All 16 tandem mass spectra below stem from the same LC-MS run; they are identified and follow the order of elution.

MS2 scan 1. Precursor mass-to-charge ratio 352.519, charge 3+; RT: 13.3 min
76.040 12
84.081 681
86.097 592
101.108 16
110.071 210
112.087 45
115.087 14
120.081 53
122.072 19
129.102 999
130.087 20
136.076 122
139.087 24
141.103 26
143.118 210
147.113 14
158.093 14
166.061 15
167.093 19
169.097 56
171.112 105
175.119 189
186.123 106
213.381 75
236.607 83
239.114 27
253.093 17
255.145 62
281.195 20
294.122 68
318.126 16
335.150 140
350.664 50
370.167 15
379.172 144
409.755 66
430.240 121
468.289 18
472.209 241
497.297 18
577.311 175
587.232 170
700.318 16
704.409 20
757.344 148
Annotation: {"84.081": "K-NH3 immonium", "86.097": "L/I immonium", "101.108": "K immonium", "110.071": "H immonium", "112.087": "R-NH3 immonium", "141.103": "b_3-H2O^2", "143.118": "internal IG-CO", "158.093": "y_1-NH3", "169.097": "b_2-NH3", "171.112": "internal IG", "175.119": "y_1", "186.123": "b_2", "236.607": "y_3^2", "253.093": "internal DH", "281.195": "b_3-H2O", "294.122": "y_4^2", "318.126": "y_2-NH3", "335.150": "y_2", "350.664": "y_5^2", "370.167": "y_6-H2O^2", "379.172": "y_6^2", "472.209": "y_3", "587.232": "y_4", "700.318": "y_5", "757.344": "y_6"}
Possible peptides:
1. GKIGLDHC[+57.0215]R 0.99
Elemental formula: C43H74N16O13S; Species: Dreissena polymorpha; Neutral mass: 1054.535 Da; Order not shown by the fragments: G1-K2

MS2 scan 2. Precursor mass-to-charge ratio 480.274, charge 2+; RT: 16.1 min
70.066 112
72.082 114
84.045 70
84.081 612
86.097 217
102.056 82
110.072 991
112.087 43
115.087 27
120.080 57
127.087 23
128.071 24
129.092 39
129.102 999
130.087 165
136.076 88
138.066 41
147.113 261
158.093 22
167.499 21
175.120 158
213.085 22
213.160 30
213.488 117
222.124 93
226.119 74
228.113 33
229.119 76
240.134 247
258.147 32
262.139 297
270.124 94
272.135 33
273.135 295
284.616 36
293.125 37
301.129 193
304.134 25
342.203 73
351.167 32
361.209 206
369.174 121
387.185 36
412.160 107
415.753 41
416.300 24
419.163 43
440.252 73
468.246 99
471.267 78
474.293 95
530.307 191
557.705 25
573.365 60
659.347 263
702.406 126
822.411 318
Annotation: {"72.082": "V immonium", "84.045": "E-H2O immonium", "84.081": "K-NH3 immonium", "86.097": "L/I immonium", "102.056": "a_1", "129.102": "y_1-H2O", "130.087": "y_1-NH3", "147.113": "y_1", "240.134": "b_2-H2O", "258.147": "b_2", "262.139": "y_2", "342.203": "internal EVI", "361.209": "y_3", "369.174": "b_3-H2O", "387.185": "b_3", "415.753": "y_7^2", "468.246": "b_4-H2O", "471.267": "p-H2O^2", "474.293": "y_4", "573.365": "y_5", "702.406": "y_6"}
Possible peptides:
1. EKEVIVDK 0.99
Elemental formula: C42H74N10O15; Species: Dreissena polymorpha; Neutral mass: 958.533 Da; Order not shown by the fragments: none

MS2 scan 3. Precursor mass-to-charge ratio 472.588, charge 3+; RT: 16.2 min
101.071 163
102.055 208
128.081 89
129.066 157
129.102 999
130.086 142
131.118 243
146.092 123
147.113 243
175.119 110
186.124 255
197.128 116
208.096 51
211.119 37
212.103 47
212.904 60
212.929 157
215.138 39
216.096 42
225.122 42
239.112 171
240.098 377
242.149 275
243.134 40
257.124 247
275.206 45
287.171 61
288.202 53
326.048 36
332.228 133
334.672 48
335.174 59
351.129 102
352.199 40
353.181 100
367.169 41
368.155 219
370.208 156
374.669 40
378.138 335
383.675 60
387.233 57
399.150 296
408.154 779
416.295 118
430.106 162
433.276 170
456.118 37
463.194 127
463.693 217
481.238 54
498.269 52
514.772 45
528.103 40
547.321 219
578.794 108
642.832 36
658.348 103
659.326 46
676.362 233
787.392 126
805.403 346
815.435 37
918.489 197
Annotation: {"101.071": "Q immonium", "102.055": "E immonium", "129.102": "y_1-H2O", "130.086": "y_1-NH3", "147.113": "y_1", "225.122": "b_2-NH3", "242.149": "b_2", "275.206": "y_2", "287.171": "internal TGK", "332.228": "y_3", "352.199": "b_3-H2O", "353.181": "b_3-NH3", "370.208": "b_3", "433.276": "y_4", "481.238": "b_4-NH3", "498.269": "b_4", "514.772": "y_9-H2O^2", "547.321": "y_5", "642.832": "y_11-H2O^2", "658.348": "y_6-H2O", "676.362": "y_6", "787.392": "y_7-H2O", "805.403": "y_7", "918.489": "y_8"}
Possible peptides:
1. IQQQLEENTGKK 0.99
Elemental formula: C59H102N18O22; Species: Dreissena polymorpha; Neutral mass: 1414.742 Da; Order not shown by the fragments: I1-Q2

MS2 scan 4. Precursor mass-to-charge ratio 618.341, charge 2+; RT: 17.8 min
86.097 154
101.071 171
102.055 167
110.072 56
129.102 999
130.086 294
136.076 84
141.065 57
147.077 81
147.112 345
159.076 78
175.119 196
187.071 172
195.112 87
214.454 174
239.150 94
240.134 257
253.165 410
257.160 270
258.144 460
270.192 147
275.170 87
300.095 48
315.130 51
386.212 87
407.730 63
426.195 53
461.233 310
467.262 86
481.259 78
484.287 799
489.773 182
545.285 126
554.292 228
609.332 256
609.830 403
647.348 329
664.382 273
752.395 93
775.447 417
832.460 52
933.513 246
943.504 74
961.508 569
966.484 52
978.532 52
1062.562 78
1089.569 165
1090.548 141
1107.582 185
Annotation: {"86.097": "L/I immonium", "101.071": "Q immonium", "102.055": "E immonium", "129.102": "y_1-H2O", "130.086": "y_1-NH3", "136.076": "Y immonium", "147.112": "y_1", "159.076": "internal GE-CO", "187.071": "internal GE", "253.165": "b_2-NH3", "257.160": "y_2-H2O", "258.144": "y_2-NH3", "270.192": "b_2", "275.170": "y_2", "315.130": "internal GEQ", "407.730": "b_7-H2O^2", "461.233": "y_4", "467.262": "b_4-NH3", "481.259": "b_8^2", "484.287": "b_4", "545.285": "b_9^2", "609.332": "p-H2O^2", "609.830": "p-NH3^2", "647.348": "b_5", "752.395": "y_6", "775.447": "b_6", "832.460": "b_7", "933.513": "a_8", "943.504": "b_8-H2O", "961.508": "b_8", "966.484": "y_8", "1089.569": "b_9"}
Possible peptides:
1. LRVDYKGEQK 0.99
Elemental formula: C54H90N16O17; Species: Dreissena polymorpha; Neutral mass: 1234.667 Da; Order not shown by the fragments: L1-R2, V3-D4

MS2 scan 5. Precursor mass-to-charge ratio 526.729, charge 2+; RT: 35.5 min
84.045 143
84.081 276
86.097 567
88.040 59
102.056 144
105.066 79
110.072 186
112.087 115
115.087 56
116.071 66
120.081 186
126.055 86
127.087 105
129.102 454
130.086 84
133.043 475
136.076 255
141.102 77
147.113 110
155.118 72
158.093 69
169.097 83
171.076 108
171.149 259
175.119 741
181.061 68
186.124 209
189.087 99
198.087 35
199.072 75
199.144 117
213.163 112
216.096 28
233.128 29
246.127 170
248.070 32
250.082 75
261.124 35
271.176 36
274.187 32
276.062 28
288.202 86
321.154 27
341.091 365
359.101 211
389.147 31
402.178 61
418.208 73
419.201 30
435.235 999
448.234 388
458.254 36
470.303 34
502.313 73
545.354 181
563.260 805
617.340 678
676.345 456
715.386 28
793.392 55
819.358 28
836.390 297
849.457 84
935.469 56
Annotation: {"84.045": "E-H2O immonium", "86.097": "L/I immonium", "88.040": "D immonium", "102.056": "a_1", "112.087": "R-NH3 immonium", "133.043": "C(cam) immonium", "158.093": "y_1-NH3", "175.119": "y_1", "189.087": "a_2", "199.072": "b_2-H2O", "271.176": "y_2-NH3", "288.202": "y_2", "359.101": "b_3-H2O", "389.147": "internal C[+57.0215]ID", "448.234": "y_3", "563.260": "y_4", "676.345": "y_5"}
Possible peptides:
1. ESC[+57.0215]IDC[+57.0215]LR 0.99
Elemental formula: C40H69N13O16S2; Species: Dreissena polymorpha; Neutral mass: 1051.443 Da; Order not shown by the fragments: E1-C3

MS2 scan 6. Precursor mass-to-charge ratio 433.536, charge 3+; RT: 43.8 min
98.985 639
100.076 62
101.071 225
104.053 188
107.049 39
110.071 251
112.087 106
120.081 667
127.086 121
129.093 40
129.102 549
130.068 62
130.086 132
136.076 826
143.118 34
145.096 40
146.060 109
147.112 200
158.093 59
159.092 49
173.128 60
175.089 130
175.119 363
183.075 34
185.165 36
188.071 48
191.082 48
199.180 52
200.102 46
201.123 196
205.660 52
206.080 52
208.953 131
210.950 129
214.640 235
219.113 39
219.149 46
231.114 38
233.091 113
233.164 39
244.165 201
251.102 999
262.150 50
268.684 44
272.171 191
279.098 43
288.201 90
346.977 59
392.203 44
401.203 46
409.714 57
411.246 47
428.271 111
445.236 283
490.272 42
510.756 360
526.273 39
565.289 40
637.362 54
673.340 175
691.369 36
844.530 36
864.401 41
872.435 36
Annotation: {"101.071": "Q immonium", "104.053": "M immonium", "112.087": "R-NH3 immonium", "120.081": "F immonium", "136.076": "Y immonium", "158.093": "y_1-NH3", "175.119": "y_1", "200.102": "internal AQ", "214.640": "y_3^2", "251.102": "a_2", "272.171": "y_2", "279.098": "b_2", "401.203": "y_6-NH3^2", "409.714": "y_6^2", "411.246": "y_3-NH3", "428.271": "y_3", "445.236": "y_7^2", "510.756": "y_8^2", "526.273": "y_4-NH3", "673.340": "y_5-NH3", "872.435": "y_7-NH3"}
Possible peptides:
1. DYMAQFDRPR 0.99
Elemental formula: C56H83N17O17S; Species: Dreissena polymorpha; Neutral mass: 1297.586 Da; Order not shown by the fragments: D1-Y2, Q5-D7

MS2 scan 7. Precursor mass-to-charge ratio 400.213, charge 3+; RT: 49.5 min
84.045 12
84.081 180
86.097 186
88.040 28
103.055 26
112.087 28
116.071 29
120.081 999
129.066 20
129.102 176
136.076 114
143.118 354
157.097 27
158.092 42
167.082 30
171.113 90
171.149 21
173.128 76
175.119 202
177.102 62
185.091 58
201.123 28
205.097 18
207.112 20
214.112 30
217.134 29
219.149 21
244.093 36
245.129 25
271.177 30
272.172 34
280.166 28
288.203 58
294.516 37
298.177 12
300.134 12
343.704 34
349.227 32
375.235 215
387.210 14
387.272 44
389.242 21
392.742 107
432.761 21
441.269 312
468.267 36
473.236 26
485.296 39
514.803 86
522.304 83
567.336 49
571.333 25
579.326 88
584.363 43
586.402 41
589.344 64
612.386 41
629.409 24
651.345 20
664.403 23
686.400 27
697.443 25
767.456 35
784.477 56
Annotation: {"84.081": "K-NH3 immonium", "86.097": "L/I immonium", "88.040": "D immonium", "112.087": "R-NH3 immonium", "120.081": "F immonium", "129.066": "internal AG", "158.092": "y_1-NH3", "173.128": "internal SL-CO", "175.119": "y_1", "177.102": "internal FG-CO", "201.123": "internal SL", "205.097": "internal FG", "244.093": "internal AGD", "271.177": "y_2-NH3", "288.203": "y_2", "375.235": "y_3", "473.236": "b_5", "522.304": "y_4", "579.326": "y_5"}
Possible peptides:
1. TKAGDFGFSLR 0.99
Elemental formula: C54H83N15O16; Species: Dreissena polymorpha; Neutral mass: 1197.617 Da; Order not shown by the fragments: T1-D5

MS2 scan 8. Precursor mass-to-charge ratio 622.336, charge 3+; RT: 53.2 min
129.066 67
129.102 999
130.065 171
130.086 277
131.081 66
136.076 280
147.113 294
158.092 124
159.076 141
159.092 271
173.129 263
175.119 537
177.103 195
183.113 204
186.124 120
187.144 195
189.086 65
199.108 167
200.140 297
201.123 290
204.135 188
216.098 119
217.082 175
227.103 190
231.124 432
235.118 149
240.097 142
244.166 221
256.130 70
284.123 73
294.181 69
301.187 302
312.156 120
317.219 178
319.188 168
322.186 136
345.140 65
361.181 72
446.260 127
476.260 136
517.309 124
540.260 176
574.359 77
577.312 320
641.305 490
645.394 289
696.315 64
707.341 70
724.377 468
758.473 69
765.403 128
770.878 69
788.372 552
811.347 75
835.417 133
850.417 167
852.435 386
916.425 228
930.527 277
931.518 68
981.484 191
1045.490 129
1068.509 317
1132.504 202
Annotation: {"129.102": "y_1-H2O", "130.086": "y_1-NH3", "147.113": "y_1", "159.092": "W immonium", "183.113": "b_2-NH3", "186.124": "y_2-H2O", "200.140": "b_2", "204.135": "y_2", "317.219": "y_3", "319.188": "b_3-H2O", "446.260": "y_4", "574.359": "y_5", "645.394": "y_6", "758.473": "y_7", "930.527": "y_9"}
Possible peptides:
1. AKHPEWSVGDIAKELGK 0.99
Elemental formula: C84H133N23O25; Species: Dreissena polymorpha; Neutral mass: 1863.986 Da; Order not shown by the fragments: A1-K2, H3-V8, G9-D10

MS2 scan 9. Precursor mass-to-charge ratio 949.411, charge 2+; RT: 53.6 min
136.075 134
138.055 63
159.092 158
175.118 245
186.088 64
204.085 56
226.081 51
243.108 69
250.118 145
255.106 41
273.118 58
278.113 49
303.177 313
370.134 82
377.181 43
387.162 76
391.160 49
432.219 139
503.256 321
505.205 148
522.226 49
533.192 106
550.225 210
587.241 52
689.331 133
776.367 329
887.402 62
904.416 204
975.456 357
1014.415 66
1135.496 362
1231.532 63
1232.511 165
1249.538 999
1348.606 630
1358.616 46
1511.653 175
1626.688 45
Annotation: {"136.075": "Y immonium", "159.092": "W immonium", "175.118": "y_1", "186.088": "internal GQ", "243.108": "internal QN", "250.118": "internal NY-CO", "255.106": "b_3-H2O", "273.118": "b_3", "278.113": "internal NY", "303.177": "y_2", "370.134": "b_4-NH3", "377.181": "internal NYV", "387.162": "b_4", "432.219": "y_3", "503.256": "y_4", "522.226": "a_5", "533.192": "b_5-NH3", "550.225": "b_5", "689.331": "y_5", "776.367": "y_6", "887.402": "y_7-NH3", "904.416": "y_7", "975.456": "y_8", "1135.496": "y_9", "1231.532": "y_10-H2O", "1232.511": "y_10-NH3", "1249.538": "y_10", "1348.606": "y_11", "1511.653": "y_12"}
Possible peptides:
1. SGQNYVNC[+57.0215]AQSWAEQR 0.90
Elemental formula: C78H116N26O28S; Species: Dreissena polymorpha; Neutral mass: 1896.807 Da; Order not shown by the fragments: S1-Q3

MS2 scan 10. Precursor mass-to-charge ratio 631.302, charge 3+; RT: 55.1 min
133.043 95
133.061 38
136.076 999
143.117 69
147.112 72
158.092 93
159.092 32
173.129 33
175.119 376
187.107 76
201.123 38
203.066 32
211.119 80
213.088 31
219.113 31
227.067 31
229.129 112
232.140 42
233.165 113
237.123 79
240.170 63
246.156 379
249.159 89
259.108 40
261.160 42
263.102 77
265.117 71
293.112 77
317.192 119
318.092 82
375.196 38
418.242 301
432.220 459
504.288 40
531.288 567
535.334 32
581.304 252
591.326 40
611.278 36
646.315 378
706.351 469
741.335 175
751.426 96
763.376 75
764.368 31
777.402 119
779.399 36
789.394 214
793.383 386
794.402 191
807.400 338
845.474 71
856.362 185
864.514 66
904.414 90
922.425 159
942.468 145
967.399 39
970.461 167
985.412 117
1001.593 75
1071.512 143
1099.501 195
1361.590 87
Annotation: {"136.076": "Y immonium", "158.092": "y_1-NH3", "173.129": "internal LS-CO", "175.119": "y_1", "201.123": "internal LS", "203.066": "internal SD", "211.119": "b_2-NH3", "229.129": "y_2-NH3", "237.123": "internal TY-CO", "246.156": "y_2", "263.102": "internal FD", "265.117": "internal TY", "293.112": "internal YE", "375.196": "y_3", "432.220": "y_4", "504.288": "b_4", "531.288": "y_5", "591.326": "b_5", "646.315": "y_6", "706.351": "b_6", "779.399": "a_7", "789.394": "b_7-H2O", "793.383": "y_7", "807.400": "b_7", "904.414": "y_8-H2O", "922.425": "y_8", "942.468": "a_8", "970.461": "b_8", "1071.512": "a_9", "1099.501": "b_9", "1361.590": "b_11"}
Possible peptides:
1. ARYLSDTYEFDVGEAR 0.99
Elemental formula: C83H122N22O29; Species: Dreissena polymorpha; Neutral mass: 1890.884 Da; Order not shown by the fragments: A1-L4

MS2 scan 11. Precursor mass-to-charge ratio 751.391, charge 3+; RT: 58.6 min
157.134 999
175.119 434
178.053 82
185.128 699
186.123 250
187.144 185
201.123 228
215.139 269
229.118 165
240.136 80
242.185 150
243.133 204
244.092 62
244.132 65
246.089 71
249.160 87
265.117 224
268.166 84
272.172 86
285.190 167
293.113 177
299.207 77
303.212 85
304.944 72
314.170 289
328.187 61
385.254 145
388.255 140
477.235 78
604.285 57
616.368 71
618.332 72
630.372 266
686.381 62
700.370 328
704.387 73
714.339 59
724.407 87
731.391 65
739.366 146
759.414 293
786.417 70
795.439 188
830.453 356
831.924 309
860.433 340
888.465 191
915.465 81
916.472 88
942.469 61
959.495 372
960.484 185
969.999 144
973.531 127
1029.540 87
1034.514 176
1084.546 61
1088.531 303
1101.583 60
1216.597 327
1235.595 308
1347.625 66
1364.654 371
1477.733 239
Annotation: {"157.134": "a_2", "175.119": "y_1", "185.128": "b_2", "186.123": "internal GK", "215.139": "internal LE-CO", "242.185": "internal KL", "243.133": "internal LE", "244.092": "internal EN", "265.117": "internal EY-CO", "293.113": "internal EY", "299.207": "internal IGK", "303.212": "y_2", "314.170": "b_3", "385.254": "y_3-NH3", "477.235": "b_4", "630.372": "y_5", "739.366": "y_12^2", "759.414": "y_6", "830.453": "y_7", "831.924": "y_14^2", "888.465": "y_15^2", "942.469": "y_8-NH3", "959.495": "y_8", "969.999": "y_16^2", "1034.514": "y_17^2", "1088.531": "y_9", "1235.595": "y_10", "1347.625": "y_11-NH3", "1364.654": "y_11", "1477.733": "y_12"}
Possible peptides:
1. ALEYIGKLEFEEAENNVKR 0.99
Elemental formula: C100H158N26O33; Species: Dreissena polymorpha; Neutral mass: 2251.151 Da; Order not shown by the fragments: A1-L2, G6-K7, N15-V17

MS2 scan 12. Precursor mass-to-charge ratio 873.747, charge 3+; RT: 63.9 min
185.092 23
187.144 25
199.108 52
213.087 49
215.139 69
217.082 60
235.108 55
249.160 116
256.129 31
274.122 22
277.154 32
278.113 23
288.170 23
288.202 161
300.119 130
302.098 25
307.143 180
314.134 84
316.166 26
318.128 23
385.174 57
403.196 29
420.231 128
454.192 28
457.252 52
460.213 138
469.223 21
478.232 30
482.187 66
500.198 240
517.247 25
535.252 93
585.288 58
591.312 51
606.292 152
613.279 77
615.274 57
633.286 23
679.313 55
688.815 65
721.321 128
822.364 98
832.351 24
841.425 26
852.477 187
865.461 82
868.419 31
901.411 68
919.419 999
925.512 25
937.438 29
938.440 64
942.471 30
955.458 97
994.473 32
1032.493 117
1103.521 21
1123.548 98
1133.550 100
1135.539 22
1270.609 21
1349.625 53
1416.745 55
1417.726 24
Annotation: {"185.092": "internal SP", "187.144": "internal TL-CO", "199.108": "internal PT", "215.139": "internal TL", "217.082": "internal SE", "235.108": "internal AY", "249.160": "a_2", "256.129": "internal SPA", "274.122": "internal LC[+57.0215]", "277.154": "b_2", "278.113": "internal YN", "300.119": "internal SET-H2O", "302.098": "internal DAD", "307.143": "y_2", "314.134": "internal PTD", "316.166": "internal PAF", "318.128": "internal SET", "385.174": "internal PTDA", "403.196": "y_3-NH3", "420.231": "y_3", "460.213": "y_8^2", "469.223": "b_8-H2O^2", "478.232": "b_8^2", "500.198": "internal PTDAD", "517.247": "y_4-H2O", "535.252": "y_4", "591.312": "b_5", "606.292": "y_5", "613.279": "internal PTDADL", "633.286": "internal PAFSET", "721.321": "y_6", "822.364": "y_7", "868.419": "b_7", "901.411": "y_8-H2O", "919.419": "y_8", "937.438": "b_8-H2O", "955.458": "b_8", "1032.493": "y_9", "1123.548": "b_10", "1133.550": "y_10", "1270.609": "b_11", "1349.625": "y_12"}
Possible peptides:
1. YLKDAYNSPAFSETLPTDADLC[+57.0215]K 0.99
Elemental formula: C116H175N27O40S; Species: Dreissena polymorpha; Neutral mass: 2618.219 Da; Order not shown by the fragments: Y1-L2, K3-A5, Y6-N7, P9-A10, S12-E13, C22-K23

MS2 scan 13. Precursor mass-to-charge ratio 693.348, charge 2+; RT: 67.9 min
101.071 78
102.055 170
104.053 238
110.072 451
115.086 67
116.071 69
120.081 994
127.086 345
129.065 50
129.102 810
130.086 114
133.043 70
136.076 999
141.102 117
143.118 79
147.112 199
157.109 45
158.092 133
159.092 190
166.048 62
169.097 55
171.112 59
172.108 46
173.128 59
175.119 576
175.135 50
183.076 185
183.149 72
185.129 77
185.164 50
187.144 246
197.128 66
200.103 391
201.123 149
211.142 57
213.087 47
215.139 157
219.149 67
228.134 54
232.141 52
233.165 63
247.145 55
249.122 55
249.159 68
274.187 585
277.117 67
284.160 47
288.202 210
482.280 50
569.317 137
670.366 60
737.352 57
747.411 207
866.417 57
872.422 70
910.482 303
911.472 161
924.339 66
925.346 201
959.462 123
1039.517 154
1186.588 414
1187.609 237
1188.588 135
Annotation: {"101.071": "Q immonium", "102.055": "E immonium", "120.081": "F immonium", "133.043": "C(cam) immonium", "136.076": "Y immonium", "157.109": "y_1-H2O", "158.092": "y_1-NH3", "172.108": "a_2", "173.128": "internal SI-CO", "175.119": "y_1", "183.076": "b_2-NH3", "200.103": "b_2", "201.123": "internal SI", "249.122": "internal FE-CO", "274.187": "y_2", "277.117": "internal FE", "747.411": "y_6", "910.482": "y_7", "1039.517": "y_8", "1186.588": "y_9"}
Possible peptides:
1. AQFEYSIC[+57.0215]LVR 0.99
Elemental formula: C62H96N16O18S; Species: Dreissena polymorpha; Neutral mass: 1384.681 Da; Order not shown by the fragments: A1-Q2, S6-L9

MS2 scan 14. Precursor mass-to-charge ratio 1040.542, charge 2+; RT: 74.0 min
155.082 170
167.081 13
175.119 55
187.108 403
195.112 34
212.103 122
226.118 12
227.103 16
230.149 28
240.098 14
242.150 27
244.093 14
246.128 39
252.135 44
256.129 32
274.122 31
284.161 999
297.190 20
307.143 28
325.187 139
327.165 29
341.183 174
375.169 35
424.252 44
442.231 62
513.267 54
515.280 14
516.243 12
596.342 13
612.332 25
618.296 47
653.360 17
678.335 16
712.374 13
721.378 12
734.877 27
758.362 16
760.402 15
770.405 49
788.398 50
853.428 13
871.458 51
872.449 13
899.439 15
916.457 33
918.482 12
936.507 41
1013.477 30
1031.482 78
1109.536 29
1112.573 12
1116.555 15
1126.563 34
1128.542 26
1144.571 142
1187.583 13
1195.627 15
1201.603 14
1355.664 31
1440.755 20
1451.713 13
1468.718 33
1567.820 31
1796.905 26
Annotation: {"155.082": "internal GP", "187.108": "y_2", "195.112": "internal PP", "212.103": "internal PN", "230.149": "internal TK", "242.150": "internal IQ", "244.093": "internal QD", "246.128": "a_2", "252.135": "internal GPP", "256.129": "internal TGP", "274.122": "b_2", "284.161": "y_3", "325.187": "internal LPN", "327.165": "internal ATGP", "341.183": "y_4", "375.169": "b_3", "424.252": "internal PNIV", "442.231": "y_5", "513.267": "y_6", "596.342": "internal PNIVAT", "612.332": "y_7", "618.296": "b_5", "678.335": "b_12^2", "734.877": "b_13^2", "760.402": "a_7", "788.398": "b_7", "916.457": "b_8", "936.507": "y_10", "1013.477": "b_9-H2O", "1031.482": "b_9", "1126.563": "b_10-H2O", "1144.571": "b_10", "1355.664": "b_12", "1451.713": "b_13-NH3", "1567.820": "b_14", "1796.905": "b_17"}
Possible peptides:
1. C[+57.0215]ITKDGIQDLPNIVATGPPA 0.99
Elemental formula: C90H150N24O30S; Species: Dreissena polymorpha; Neutral mass: 2079.069 Da; Order not shown by the fragments: C1-I2, K4-D5, G6-I7, P11-N12, P19-A20

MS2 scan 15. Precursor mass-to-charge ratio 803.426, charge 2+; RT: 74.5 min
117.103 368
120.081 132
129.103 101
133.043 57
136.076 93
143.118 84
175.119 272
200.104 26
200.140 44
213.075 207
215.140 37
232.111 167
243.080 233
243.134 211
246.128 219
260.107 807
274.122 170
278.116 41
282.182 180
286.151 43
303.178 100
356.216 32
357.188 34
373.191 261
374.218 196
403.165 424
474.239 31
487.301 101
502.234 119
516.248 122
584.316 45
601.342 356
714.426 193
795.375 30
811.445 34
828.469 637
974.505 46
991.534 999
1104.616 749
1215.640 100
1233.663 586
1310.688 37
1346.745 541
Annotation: {"133.043": "C(cam) immonium", "136.076": "Y immonium", "175.119": "y_1", "200.104": "internal AQ", "215.140": "internal LE-CO", "232.111": "a_2", "243.134": "internal LE", "246.128": "internal C[+57.0215]L-CO", "260.107": "b_2", "274.122": "internal C[+57.0215]L", "278.116": "internal YN", "286.151": "y_2-NH3", "303.178": "y_2", "356.216": "internal LEL", "357.188": "y_3-NH3", "373.191": "b_3", "374.218": "y_3", "403.165": "internal C[+57.0215]LE", "474.239": "a_4", "487.301": "y_4", "502.234": "b_4", "516.248": "internal C[+57.0215]LEL", "584.316": "y_5-NH3", "601.342": "y_5", "714.426": "y_6", "811.445": "y_7-NH3", "828.469": "y_7", "974.505": "y_8-NH3", "991.534": "y_8", "1104.616": "y_9", "1215.640": "y_10-H2O", "1233.663": "y_10", "1346.745": "y_11"}
Possible peptides:
1. VC[+57.0215]LELYNINLAQR 0.99
Elemental formula: C70H116N20O21S; Species: Dreissena polymorpha; Neutral mass: 1604.837 Da; Order not shown by the fragments: V1-C2

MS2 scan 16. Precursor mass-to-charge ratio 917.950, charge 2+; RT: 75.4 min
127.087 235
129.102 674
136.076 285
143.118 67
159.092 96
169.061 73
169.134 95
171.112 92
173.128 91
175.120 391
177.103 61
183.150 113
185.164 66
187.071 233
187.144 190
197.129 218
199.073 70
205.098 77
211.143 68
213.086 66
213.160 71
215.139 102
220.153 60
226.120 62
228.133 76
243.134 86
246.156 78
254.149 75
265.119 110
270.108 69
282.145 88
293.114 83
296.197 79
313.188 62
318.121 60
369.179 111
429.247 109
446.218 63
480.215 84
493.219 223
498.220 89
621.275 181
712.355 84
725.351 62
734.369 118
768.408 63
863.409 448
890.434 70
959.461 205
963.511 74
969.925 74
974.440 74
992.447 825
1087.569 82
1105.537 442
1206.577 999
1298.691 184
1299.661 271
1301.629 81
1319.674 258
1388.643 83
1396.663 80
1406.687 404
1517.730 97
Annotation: {"143.118": "internal GI-CO", "169.061": "b_2-H2O", "171.112": "internal GI", "175.120": "y_1", "187.071": "b_2", "187.144": "internal LT-CO", "197.129": "internal LT-H2O", "215.139": "internal LT", "243.134": "internal IE", "282.145": "b_3-H2O", "318.121": "y_2-NH3", "493.219": "y_4", "498.220": "b_5-H2O", "621.275": "y_5", "712.355": "b_7-H2O", "734.369": "y_6", "863.409": "y_7", "974.440": "y_8-H2O", "992.447": "y_8", "1105.537": "y_9", "1206.577": "y_10", "1301.629": "y_11-H2O", "1319.674": "y_11", "1406.687": "y_12", "1517.730": "y_13-H2O"}
Possible peptides:
1. EGIESLTIEELQSAC[+57.0215]R 0.99
Elemental formula: C75H127N21O30S; Species: Dreissena polymorpha; Neutral mass: 1833.885 Da; Order not shown by the fragments: E1-G2, I3-E4, S13-C15

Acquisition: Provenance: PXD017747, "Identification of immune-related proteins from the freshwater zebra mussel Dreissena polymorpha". The sample derives from Dreissena polymorpha. The protease here was trypsin. Tandem mass spectra were obtained on Q Exactive HF.